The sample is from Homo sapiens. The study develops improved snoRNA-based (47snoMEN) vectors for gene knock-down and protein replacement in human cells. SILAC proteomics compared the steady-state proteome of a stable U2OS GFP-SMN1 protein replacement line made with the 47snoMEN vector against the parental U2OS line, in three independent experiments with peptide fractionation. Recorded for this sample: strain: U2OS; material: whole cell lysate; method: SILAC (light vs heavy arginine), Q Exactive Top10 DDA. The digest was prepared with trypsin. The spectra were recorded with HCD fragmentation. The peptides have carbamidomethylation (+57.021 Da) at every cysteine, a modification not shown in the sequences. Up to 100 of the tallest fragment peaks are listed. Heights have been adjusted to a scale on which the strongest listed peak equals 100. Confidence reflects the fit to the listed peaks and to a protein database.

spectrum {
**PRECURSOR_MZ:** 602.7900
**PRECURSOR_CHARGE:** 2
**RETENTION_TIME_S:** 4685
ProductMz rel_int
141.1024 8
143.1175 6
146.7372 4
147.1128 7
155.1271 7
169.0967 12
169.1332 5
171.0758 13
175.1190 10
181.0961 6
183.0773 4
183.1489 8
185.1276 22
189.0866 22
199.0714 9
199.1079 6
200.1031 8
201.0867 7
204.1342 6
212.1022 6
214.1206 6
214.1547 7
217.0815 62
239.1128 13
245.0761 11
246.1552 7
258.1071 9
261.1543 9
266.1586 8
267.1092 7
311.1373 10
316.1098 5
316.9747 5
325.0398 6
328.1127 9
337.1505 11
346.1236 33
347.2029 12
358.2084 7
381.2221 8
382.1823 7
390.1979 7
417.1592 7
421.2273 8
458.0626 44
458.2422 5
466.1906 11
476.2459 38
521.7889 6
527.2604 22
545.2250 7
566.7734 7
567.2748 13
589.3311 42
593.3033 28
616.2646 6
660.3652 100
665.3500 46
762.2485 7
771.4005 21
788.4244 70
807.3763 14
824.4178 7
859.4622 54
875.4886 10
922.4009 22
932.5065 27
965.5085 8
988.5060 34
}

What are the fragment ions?
y1 175.1190 | internal-EA-H2O 183.0773 | internal-AI 185.1276 | a2 189.0866 | b2-H2O 199.0714 | internal-AQ 200.1031 | internal-EA 201.0867 | b2 217.0815 | internal-N(+0.98)E 245.0761 | y2 246.1552 | b3-H2O 328.1127 | b3 346.1236 | y3 347.2029 | b4 417.1592 | y8-H2O++ 421.2273 | y4 476.2459 | b5 545.2250 | y5 589.3311 | y6 660.3652 | y7-NH3 771.4005 | y7 788.4244 | y8 859.4622 | y9 988.5060

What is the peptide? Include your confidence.
TN(+0.98)EAQAIETAR
Match confidence: 90%

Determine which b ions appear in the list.
b2, b3, b4 and b5.

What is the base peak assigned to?
The identity of the m/z 660.3652 peak is y6: the last 6 residues (AIETAR), charge 1+.